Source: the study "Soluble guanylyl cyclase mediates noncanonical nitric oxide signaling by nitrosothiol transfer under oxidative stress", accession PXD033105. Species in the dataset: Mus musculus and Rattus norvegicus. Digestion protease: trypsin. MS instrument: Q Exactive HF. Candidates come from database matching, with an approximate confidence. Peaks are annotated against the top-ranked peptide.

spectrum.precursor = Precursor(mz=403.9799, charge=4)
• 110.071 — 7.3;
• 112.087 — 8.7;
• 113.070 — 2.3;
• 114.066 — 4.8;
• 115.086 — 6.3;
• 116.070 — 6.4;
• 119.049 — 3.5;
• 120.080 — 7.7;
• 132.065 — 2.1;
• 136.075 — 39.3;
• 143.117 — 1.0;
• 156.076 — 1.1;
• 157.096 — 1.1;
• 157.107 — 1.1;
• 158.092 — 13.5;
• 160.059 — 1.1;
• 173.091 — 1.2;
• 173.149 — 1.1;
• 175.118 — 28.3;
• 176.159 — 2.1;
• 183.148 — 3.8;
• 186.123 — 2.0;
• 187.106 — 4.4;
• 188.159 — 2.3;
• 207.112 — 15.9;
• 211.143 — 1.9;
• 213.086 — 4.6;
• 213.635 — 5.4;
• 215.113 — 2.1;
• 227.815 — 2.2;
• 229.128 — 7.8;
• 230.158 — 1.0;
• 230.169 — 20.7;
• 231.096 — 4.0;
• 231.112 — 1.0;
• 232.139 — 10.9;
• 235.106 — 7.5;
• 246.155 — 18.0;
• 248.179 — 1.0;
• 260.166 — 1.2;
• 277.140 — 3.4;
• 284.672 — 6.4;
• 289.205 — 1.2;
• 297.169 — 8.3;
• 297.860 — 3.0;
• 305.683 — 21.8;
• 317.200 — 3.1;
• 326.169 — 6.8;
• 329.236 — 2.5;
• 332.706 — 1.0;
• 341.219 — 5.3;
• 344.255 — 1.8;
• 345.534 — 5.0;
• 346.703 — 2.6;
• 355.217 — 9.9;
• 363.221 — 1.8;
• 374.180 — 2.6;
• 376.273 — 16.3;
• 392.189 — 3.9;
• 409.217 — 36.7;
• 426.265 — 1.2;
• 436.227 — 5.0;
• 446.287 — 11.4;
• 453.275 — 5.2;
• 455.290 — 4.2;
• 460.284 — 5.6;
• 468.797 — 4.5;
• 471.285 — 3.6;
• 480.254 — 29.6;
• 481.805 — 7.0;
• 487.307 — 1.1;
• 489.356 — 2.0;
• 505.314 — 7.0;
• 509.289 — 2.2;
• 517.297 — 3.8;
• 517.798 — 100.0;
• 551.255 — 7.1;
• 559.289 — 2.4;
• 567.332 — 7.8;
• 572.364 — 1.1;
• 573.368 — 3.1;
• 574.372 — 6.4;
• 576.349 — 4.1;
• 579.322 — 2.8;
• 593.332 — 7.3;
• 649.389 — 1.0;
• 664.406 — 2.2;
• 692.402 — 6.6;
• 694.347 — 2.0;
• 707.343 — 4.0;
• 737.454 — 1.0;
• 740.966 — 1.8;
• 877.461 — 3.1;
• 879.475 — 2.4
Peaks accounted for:
175.118  y1
246.155  y2
409.217  y3
480.254  y4
579.322  y5
694.347  y6
317.200  b1
305.683  b3++
355.217  b4++
460.284  b6++
517.798  b7++
345.534  b7+++
567.332  b8++
157.107  y1-H2O
158.092  y1-NH3
229.128  y2-NH3
392.189  y3-NH3
593.332  b3-NH3
297.169  b3-NH3++
692.402  b4-NH3
346.703  b4-NH3++
509.289  b7-NH3++
289.205  a1
426.265  a2
183.148  int PL-CO
207.112  int AY-CO
211.143  int PL
235.106  int AY
326.169  int PLD
110.071  imm(H)
112.087  imm(R-NH3)
136.075  imm(Y)
230.169  whole tag
Leading candidate: (+229.16)-SHRVPLDVAYAR
ID confidence: 99%
Mods: a TMT 6/10/11-plex tag on the N-terminus | Calculated monoisotopic mass: 1611.9048 Da | Precursor mass error: -8.9 ppm | Share of listed intensity explained: 66% | Neutral mass: 1611.890 Da | Residues whose order the peaks leave open: H2-R3, P5-L6